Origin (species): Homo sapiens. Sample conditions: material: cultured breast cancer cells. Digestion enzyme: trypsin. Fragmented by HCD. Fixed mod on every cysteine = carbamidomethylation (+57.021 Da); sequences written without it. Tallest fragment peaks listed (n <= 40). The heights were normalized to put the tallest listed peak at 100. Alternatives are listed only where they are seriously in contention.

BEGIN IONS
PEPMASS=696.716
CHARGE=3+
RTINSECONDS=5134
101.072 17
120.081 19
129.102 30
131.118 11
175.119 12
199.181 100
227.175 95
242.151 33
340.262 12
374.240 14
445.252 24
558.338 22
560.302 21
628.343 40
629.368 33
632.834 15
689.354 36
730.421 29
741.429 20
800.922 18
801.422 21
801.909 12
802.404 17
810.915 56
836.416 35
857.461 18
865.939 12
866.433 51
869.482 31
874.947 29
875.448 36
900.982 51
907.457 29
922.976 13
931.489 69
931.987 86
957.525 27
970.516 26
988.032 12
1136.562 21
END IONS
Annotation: 374.24 y3; 560.30 y5; 689.35 y6; 836.42 y7; 907.46 y8; 1136.56 y10; 632.83 y11++; 810.92 y14++; 874.95 y15++; 931.49 y16++; 988.03 y17++; 227.18 b2; 340.26 b3; 129.10 y1-H2O; 801.91 y14-H2O++; 802.40 y14-NH3++; 865.94 y15-H2O++; 866.43 y15-NH3++; 922.98 y16-NH3++; 199.18 a2; 242.15 internal LQ; 101.07 imm. Q; 120.08 imm. F; 875.45 y15++ 13C; 931.99 y16++ 13C
Putative peptide: LLLQNELKTQAFEADNLK (prob. 99%)
Calculated mass: 2087.1263 Da
Source protein: Rho-associated protein kinase 1 (ROCK1, Q13464)
Position in protein: 784-801
Observed mass: 2087.126 Da